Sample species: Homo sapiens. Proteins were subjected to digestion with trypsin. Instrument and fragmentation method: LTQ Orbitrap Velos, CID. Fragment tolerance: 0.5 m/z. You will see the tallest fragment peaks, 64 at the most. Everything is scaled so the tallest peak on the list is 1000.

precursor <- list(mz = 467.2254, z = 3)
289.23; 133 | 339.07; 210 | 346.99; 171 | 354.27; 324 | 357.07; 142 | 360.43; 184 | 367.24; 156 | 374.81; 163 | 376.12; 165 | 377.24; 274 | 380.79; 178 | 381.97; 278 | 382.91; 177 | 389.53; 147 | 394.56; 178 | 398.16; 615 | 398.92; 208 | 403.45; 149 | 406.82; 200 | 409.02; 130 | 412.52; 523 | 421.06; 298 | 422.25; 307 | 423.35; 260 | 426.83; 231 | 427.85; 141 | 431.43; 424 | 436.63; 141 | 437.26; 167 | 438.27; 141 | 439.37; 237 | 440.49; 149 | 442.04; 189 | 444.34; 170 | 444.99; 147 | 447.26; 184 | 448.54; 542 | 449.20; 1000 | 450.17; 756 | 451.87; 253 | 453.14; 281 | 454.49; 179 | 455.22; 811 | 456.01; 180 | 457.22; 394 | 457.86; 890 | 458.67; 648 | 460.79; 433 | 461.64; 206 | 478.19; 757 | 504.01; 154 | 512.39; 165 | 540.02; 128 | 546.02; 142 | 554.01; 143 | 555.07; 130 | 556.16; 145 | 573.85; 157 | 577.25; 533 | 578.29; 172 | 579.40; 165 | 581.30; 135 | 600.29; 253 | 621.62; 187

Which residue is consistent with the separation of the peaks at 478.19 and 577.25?
Subtraction gives 99.06, which matches the residue mass of valine (V) (99.07).

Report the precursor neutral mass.
The calculation (m/z − 1.00728) × 3 returns 1398.654 Da.

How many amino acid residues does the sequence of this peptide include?
11 residues.

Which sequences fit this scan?
(ac)-M(ox)KFNPFVTSDR
Confidence: 0.85

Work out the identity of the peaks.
{"y4+": 478.19, "y5+": 577.25, "b6++": 412.52, "y3+": 377.24, "y5+ M+1": 578.29, "b8++": 512.39, "y5++": 289.23}

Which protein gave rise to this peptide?
Ribosomal protein uL24-like (RPL26L1, Q9UNX3), residues 1 to 11 (shared; other genes: 1).

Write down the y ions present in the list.
y3, y4 and y5.

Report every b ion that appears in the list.
b6 and b8.

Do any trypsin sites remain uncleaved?
The sequence shows 1: after K2.